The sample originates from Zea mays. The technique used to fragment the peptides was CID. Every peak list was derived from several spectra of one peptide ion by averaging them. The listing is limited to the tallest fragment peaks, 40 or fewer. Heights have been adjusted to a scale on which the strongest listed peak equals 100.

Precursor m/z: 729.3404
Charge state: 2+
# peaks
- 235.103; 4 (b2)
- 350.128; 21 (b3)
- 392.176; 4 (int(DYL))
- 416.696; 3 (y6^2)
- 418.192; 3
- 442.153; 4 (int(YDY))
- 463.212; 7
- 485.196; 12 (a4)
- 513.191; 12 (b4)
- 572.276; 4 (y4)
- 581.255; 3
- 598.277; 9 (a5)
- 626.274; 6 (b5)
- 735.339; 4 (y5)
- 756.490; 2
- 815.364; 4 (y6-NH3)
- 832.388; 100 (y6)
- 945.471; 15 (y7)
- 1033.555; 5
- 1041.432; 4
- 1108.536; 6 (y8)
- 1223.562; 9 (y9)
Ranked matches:
1. AYDYLPYFYSR (confidence 0.99)
Mods: none; Monoisotopic mass: 1456.6663 Da